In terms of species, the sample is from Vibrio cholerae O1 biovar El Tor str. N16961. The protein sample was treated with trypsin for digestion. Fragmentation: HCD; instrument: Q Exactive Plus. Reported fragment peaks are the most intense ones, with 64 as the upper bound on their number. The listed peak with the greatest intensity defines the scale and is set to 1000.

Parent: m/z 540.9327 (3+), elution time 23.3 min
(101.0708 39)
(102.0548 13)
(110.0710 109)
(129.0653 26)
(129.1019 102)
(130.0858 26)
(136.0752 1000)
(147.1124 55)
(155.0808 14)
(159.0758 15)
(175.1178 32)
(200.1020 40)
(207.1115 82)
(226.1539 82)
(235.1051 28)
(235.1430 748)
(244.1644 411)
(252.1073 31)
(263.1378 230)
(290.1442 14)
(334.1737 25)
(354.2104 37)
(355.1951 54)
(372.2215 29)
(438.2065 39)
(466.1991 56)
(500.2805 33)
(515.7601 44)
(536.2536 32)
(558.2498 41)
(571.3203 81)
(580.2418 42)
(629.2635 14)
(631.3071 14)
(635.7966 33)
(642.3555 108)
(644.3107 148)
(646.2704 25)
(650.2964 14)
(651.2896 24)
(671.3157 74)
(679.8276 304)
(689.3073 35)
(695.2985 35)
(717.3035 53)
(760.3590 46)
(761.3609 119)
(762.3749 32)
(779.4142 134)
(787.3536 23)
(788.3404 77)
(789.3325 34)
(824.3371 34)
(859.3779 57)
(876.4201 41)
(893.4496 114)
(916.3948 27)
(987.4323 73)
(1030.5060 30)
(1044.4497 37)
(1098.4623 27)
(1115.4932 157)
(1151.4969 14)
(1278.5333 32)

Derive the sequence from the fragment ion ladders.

With a charge of 3+, the precursor at m/z 540.9327 amounts to 1619.776 Da as a neutral molecule.

Here is the y series, read from the C-terminus and starting from water plus a proton (19.018):
y1 147.1124: +128.0946 = K
y2 244.1644: +97.0520 = P
y3 372.2215: +128.0571 = Q
y4 500.2805: +128.0590 = Q
y5 571.3203: +71.0398 = A
y6 642.3555: +71.0352 = A
y7 779.4142: +137.0587 = H
y8 893.4496: +114.0354 = N
y9 1030.5060: +137.0564 = H
From the end of the y ladder to the whole peptide (MH+): 590.28 = an open gap

b series, reading in from the N-terminus, initial value a proton (1.007):
b2 263.1378: +262.1305 = a gap that fits V + Y (order open)
b3 334.1737: +71.0359 = A

From b 334.1737, y 1030.5060 and the neutral mass: 257.11 = a gap that fits A + W, or E + Q (order open)

From these steps alone: <262.1305>A<257.11>HNHAAQQPK.

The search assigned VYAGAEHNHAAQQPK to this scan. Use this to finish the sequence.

VY accounts for the 262.1305 gap (calc. 262.132).
GAE accounts for the 257.11 gap (calc. 257.101).
The peptide's calculated mass is 1619.780 Da.

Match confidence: 0.99
Annotated peaks: 136.0752 imm Y, 235.1430 a2, 244.1644 y2, 679.8276 y13^2, 263.1378 b2, 644.3107 y12^2, 779.4142 y7, 761.3609 y14^2, 893.4496 y8, 110.0710 imm H, 642.3555 y6, 129.1019 y1-18, 226.1539 y2-18, 207.1115 internal-YA-28, 571.3203 y5, 671.3157 y13-17^2, 147.1124 y1, 355.1951 y3-17, 515.7601 y9^2, 876.4201 y8-17, 200.1020 internal-AQ, 101.0708 imm Q, 354.2104 y3-18, 689.3073 b13^2, 500.2805 y4, 635.7966 y12-17^2, 762.3749 y7-17, 252.1073 internal-HN, 1030.5060 y9, 372.2215 y3, 235.1051 internal-YA, 130.0858 y1-17, 129.0653 internal-AG, 334.1737 b3, 102.0548 imm E